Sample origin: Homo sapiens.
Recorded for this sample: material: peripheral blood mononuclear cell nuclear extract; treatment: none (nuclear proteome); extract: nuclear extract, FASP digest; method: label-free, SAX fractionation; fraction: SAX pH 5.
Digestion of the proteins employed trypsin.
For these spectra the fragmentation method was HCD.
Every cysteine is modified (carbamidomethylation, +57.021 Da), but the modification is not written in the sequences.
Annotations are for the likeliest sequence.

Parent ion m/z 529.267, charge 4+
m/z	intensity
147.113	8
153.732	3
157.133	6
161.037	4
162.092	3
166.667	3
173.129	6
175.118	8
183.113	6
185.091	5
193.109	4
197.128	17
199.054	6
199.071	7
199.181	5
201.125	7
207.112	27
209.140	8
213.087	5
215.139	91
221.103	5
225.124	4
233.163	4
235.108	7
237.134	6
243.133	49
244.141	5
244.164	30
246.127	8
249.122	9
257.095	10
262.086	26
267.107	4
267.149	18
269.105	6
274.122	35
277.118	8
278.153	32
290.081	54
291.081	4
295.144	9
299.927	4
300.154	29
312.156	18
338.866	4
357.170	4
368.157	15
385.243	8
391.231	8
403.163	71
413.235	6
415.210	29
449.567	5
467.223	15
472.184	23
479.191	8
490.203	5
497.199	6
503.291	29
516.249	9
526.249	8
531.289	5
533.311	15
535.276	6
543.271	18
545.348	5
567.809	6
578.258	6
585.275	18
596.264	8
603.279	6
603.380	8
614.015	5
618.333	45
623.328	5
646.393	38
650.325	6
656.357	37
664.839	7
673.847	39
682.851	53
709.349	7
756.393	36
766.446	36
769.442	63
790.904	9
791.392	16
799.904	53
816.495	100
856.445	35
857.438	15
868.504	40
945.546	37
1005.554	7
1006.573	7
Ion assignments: y1 147.113, y2 278.153, y3 415.210, y4 543.271, y5 656.357, y6 769.442, y7 868.504, y8 1005.554, y8^2 503.291, y9^2 567.809, y10^2 618.333, y11^2 682.851, y12^2 756.393, y13^2 799.904, y14^2 856.445, b2 274.122, b3 403.163, b4 516.249, b5 603.279, y4-NH3 526.249, y11-H2O^2 673.847, y13-H2O^2 790.904, y13-NH3^2 791.392, b5-H2O 585.275, a2 246.127, internal LS-CO 173.129, internal LS-H2O 183.113, internal LS 201.125, internal SF-CO 207.112, internal HV-CO 209.140, internal EL-CO 215.139, internal EL-H2O 225.124, internal SF 235.108, internal HV 237.134, internal EL 243.133, internal FE-CO 249.122, internal CE-CO 262.086, internal EH 267.107, internal HM 269.105, internal FE 277.118, internal CE 290.081, internal TEH 368.157, internal TEHV 467.223, internal ETEH 497.199
Peptide call: ICELSFETEHVLLQHMK - 0.99
Mods: only the fixed ones | Chemical formula: C93H148N24O28S2 | Protein match: Zinc finger protein 280D (ZNF280D, Q6N043) | Protein positions: 392-408 | Observed mass: 2113.039 Da | Order not shown by the fragments: I1-C2